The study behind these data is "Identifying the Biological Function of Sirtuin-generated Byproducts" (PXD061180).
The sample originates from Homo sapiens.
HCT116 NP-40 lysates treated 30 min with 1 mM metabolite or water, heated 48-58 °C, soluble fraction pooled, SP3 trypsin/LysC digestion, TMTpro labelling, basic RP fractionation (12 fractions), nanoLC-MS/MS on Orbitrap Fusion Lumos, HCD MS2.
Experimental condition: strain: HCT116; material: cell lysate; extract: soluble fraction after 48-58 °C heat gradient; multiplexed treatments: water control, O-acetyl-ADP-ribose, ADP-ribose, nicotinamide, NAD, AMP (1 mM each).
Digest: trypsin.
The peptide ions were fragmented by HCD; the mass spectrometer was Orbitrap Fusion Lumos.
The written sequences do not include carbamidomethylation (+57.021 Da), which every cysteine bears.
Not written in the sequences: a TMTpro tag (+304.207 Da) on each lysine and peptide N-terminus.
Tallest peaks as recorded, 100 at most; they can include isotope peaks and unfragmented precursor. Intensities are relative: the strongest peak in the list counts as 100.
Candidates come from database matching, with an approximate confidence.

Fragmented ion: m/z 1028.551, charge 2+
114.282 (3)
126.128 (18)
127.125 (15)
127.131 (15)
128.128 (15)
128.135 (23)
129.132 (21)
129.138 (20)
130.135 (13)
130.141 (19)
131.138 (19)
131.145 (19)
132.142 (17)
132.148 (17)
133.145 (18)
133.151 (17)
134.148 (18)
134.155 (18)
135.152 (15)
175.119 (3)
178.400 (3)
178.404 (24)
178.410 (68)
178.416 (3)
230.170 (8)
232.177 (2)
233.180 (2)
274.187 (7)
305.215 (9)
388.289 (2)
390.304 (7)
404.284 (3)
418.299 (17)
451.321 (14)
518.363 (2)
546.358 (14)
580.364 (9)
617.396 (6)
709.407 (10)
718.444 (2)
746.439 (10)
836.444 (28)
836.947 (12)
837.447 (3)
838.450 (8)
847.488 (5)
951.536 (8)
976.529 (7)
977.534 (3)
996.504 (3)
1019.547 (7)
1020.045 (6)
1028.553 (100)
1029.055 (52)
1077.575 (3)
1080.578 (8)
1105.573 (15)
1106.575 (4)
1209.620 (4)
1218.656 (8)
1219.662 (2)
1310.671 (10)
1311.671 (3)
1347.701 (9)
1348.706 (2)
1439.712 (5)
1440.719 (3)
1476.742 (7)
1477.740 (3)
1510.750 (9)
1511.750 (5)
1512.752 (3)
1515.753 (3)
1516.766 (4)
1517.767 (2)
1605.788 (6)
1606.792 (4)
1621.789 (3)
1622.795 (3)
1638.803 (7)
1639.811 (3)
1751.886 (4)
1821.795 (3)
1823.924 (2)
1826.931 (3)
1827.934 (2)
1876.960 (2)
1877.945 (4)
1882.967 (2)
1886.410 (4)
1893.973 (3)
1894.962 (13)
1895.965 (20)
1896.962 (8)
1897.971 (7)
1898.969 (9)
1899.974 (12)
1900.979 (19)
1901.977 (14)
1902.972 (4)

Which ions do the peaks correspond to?
451.321 y(1), 580.364 y(2), 709.407 y(3), 838.450 y(4), 951.536 y(5), 1080.578 y(6), 1209.620 y(7), 1310.671 y(8), 1439.712 y(9), 1510.750 y(10), 1638.803 y(11), 418.299 b(1), 546.358 b(2), 617.396 b(3), 746.439 b(4), 847.488 b(5), 976.529 b(6), 1105.573 b(7), 1218.656 b(8), 1347.701 b(9), 1476.742 b(10), 1605.788 b(11), 1621.789 y(11)-NH3, 390.304 a(1), 518.363 a(2), 718.444 a(4), 1077.575 a(7), 1019.547 precursor-H2O++, 1028.553 precursor++, 305.215 intact tag, 126.128 tag reporter, 127.125 tag reporter, 127.131 tag reporter, 128.128 tag reporter, 128.135 tag reporter, 129.132 tag reporter, 129.138 tag reporter, 130.135 tag reporter, 130.141 tag reporter, 131.138 tag reporter, 131.145 tag reporter, 132.142 tag reporter, 132.148 tag reporter, 133.145 tag reporter, 133.151 tag reporter, 134.148 tag reporter, 134.155 tag reporter, 135.152 tag reporter, 977.534 b(6) iso1, 1020.045 precursor-H2O++ iso1, 1029.055 precursor++ iso1, 1106.575 b(7) iso1, 1219.662 b(8) iso1, 1311.671 y(8) iso1, 1348.706 b(9) iso1, 1440.719 y(9) iso1, 1477.740 b(10) iso1, 1511.750 y(10) iso1, 1512.752 y(10) iso2, 1606.792 b(11) iso1, 1622.795 y(11)-NH3 iso1, 1639.811 y(11) iso1

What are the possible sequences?
LQAETEELEEEK - secure, 99%

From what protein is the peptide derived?
Fos-related antigen 2 (FOSL2, P15408), residues 152 to 163.

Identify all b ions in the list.
b1, b2, b3, b4, b5, b6, b7, b8, b9, b10 and b11.

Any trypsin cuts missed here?
Count: 0.

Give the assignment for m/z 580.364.
Ion: y(2). m/z: 580.364. Corresponds to the last 2 residues (EK), charge 1+.